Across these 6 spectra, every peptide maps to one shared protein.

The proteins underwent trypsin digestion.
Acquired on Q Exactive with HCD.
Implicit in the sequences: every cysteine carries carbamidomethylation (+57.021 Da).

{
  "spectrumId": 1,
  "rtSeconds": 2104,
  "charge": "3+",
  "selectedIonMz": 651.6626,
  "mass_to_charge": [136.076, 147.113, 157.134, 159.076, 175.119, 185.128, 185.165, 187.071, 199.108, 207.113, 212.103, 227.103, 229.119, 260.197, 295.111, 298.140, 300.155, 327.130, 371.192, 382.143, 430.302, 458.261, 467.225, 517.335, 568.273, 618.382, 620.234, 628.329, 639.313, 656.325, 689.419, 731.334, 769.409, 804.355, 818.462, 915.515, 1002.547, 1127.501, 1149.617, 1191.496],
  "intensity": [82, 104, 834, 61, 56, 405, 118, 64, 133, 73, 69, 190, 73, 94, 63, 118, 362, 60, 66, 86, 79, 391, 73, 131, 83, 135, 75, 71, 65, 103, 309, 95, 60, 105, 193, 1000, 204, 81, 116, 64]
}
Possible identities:
  ALDAGTQM[+15.9949]FSPEATSGLIK (very strong)
Fragment ions: {"y1+": 147.11, "a2+": 157.13, "internal-GT": 159.08, "b2+": 185.13, "internal-DA": 187.07, "internal-PE-CO": 199.11, "internal-PE": 227.10, "internal-LD": 229.12, "y2+": 260.20, "internal-M[+15.9949]F": 295.11, "internal-PEA": 298.14, "b3+": 300.16, "b4+": 371.19, "internal-M[+15.9949]FS": 382.14, "y4+": 430.30, "y9++": 458.26, "y5+": 517.34, "y6+": 618.38, "b7-H2O+": 639.31, "y7+": 689.42, "b8+": 804.36, "y8+": 818.46, "y9+": 915.52, "y10+": 1002.55, "y11+": 1149.62}

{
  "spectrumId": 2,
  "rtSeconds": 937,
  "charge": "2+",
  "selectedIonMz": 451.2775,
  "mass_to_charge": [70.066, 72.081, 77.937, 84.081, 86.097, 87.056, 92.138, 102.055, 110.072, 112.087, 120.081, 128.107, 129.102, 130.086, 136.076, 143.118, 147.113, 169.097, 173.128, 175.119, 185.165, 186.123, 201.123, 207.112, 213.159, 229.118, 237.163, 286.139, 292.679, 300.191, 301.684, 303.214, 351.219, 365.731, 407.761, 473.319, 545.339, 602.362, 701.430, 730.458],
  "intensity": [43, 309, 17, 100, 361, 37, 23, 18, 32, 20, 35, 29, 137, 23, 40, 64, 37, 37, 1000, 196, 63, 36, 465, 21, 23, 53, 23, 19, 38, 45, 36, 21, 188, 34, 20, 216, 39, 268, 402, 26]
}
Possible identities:
  SIVQ[+0.9840]GIKR (very strong)
Fragment ions: {"imm. V": 72.08, "imm. K-NH3": 84.08, "imm. L/I": 86.10, "imm. R-NH3": 112.09, "a2+": 173.13, "y1+": 175.12, "internal-IV-CO": 185.17, "b2+": 201.12, "internal-IV": 213.16, "internal-VQ[+0.9840]": 229.12, "y4++": 237.16, "internal-VQ[+0.9840]G": 286.14, "b3+": 300.19, "y5++": 301.68, "y2+": 303.21, "y6++": 351.22, "y7++": 407.76, "y4+": 473.32, "y5+": 602.36, "y6+": 701.43}

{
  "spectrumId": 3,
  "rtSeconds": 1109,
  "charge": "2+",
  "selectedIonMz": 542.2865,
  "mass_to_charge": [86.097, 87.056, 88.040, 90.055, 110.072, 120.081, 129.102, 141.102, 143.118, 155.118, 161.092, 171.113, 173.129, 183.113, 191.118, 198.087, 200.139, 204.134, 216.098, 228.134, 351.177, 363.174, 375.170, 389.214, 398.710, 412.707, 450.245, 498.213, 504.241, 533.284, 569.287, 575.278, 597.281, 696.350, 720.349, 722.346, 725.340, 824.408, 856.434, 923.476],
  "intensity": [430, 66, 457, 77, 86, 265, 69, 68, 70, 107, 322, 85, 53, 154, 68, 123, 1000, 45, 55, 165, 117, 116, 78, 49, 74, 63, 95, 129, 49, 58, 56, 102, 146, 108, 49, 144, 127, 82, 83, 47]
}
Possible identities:
  NIM[+15.9949]VNHVVAA (very strong)
Fragment ions: {"imm. L/I": 86.10, "a1+": 87.06, "y1+": 90.06, "imm. H": 110.07, "internal-VA-CO": 143.12, "y2+": 161.09, "internal-VA": 171.11, "a2+": 200.14, "b2+": 228.13, "internal-VNH": 351.18, "b6++": 363.17, "b3+": 375.17, "b7++": 412.71, "internal-VNHV": 450.25, "internal-M[+15.9949]VNH": 498.21, "p-H2O++": 533.28, "b6+": 725.34, "b7+": 824.41, "y8+": 856.43, "b8+": 923.48}

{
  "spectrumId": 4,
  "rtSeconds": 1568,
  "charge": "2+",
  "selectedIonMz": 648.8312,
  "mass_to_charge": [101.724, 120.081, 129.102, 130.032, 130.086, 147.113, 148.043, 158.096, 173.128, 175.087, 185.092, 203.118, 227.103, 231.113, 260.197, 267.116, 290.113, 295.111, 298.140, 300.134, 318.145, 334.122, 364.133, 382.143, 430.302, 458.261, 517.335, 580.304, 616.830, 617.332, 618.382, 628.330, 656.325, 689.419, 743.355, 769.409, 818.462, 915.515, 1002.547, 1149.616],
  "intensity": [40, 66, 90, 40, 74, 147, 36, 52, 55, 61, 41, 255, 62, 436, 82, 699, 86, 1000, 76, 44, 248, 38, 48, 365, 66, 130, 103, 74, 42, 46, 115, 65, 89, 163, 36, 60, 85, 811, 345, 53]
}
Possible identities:
  M[+15.9949]FSPEATSGLIK (very strong)
Fragment ions: {"imm. F": 120.08, "y1-H2O+": 129.10, "y1-NH3+": 130.09, "y1+": 147.11, "internal-SP": 185.09, "internal-PE": 227.10, "b2-CH4SO+": 231.11, "y2+": 260.20, "a2+": 267.12, "b2+": 295.11, "internal-PEA": 298.14, "b3-CH4SO+": 318.15, "b3-H2O+": 364.13, "b3+": 382.14, "y4+": 430.30, "y9++": 458.26, "y5+": 517.34, "p-CH4SO++": 616.83, "p-CH4SO++ iso1": 617.33, "y6+": 618.38, "y7+": 689.42, "y8+": 818.46, "y9+": 915.52, "y10+": 1002.55, "y11+": 1149.62}

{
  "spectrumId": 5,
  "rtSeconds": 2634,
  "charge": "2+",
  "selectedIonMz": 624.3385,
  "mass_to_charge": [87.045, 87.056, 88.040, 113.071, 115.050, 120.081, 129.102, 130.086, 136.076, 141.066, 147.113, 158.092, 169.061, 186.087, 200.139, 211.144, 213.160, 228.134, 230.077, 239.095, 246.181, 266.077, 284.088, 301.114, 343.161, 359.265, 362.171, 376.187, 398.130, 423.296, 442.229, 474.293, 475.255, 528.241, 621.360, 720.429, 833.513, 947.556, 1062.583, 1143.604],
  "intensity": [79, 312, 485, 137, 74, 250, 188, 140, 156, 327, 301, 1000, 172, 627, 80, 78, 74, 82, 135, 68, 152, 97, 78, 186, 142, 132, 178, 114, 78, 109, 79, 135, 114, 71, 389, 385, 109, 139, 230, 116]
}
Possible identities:
  NADNLVFDLVK (very strong)
Fragment ions: {"a1+": 87.06, "imm. D": 88.04, "imm. F": 120.08, "y1-H2O+": 129.10, "y1-NH3+": 130.09, "y1+": 147.11, "a2+": 158.09, "b2-NH3+": 169.06, "b2+": 186.09, "internal-NL-CO": 200.14, "internal-LV": 213.16, "internal-NL": 228.13, "internal-DN": 230.08, "y2+": 246.18, "b3-NH3+": 284.09, "b3+": 301.11, "internal-DNL": 343.16, "y3+": 359.27, "internal-VFD": 362.17, "internal-FDL": 376.19, "b4-NH3+": 398.13, "internal-DNLV": 442.23, "y4+": 474.29, "internal-LVFD": 475.26, "b5+": 528.24, "y5+": 621.36, "y6+": 720.43, "y7+": 833.51, "y8+": 947.56, "y9+": 1062.58}

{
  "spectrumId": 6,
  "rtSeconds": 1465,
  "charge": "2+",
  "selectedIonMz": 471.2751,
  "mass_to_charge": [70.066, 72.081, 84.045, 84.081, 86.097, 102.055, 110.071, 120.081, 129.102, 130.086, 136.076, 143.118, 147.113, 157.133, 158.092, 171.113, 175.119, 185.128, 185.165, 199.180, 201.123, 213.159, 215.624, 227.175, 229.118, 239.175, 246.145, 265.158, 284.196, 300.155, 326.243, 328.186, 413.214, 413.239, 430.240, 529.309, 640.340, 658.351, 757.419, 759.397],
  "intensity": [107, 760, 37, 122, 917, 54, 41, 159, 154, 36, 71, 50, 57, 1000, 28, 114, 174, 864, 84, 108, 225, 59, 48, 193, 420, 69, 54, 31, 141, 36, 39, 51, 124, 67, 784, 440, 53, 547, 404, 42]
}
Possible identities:
  ALVQ[+0.9840]VPSAR (very strong)
Fragment ions: {"imm. P": 70.07, "imm. V": 72.08, "imm. L/I": 86.10, "a2+": 157.13, "y1-NH3+": 158.09, "y1+": 175.12, "b2+": 185.13, "internal-LV-CO": 185.17, "internal-VQ[+0.9840]-CO": 201.12, "internal-LV": 213.16, "y4++": 215.62, "internal-VQ[+0.9840]": 229.12, "y5++": 265.16, "b3+": 284.20, "internal-VQ[+0.9840]V": 328.19, "y4-NH3+": 413.21, "b4+": 413.24, "y4+": 430.24, "y5+": 529.31, "y6-H2O+": 640.34, "y6+": 658.35, "y7+": 757.42}

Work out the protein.
Methyl-coenzyme M reductase I subunit beta (mcrB, O27236, Methanothermobacter thermautotrophicus).

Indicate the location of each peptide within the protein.
SIVQGIKR (37-44), ALVQVPSAR (112-120), NIMVNHVVAA (194-203), NADNLVFDLVK (247-257), ALDAGTQMFSPEATSGLIK (398-416), MFSPEATSGLIK (405-416).

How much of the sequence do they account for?
The peptides cover 57 of the 443 residues, i.e. 13%.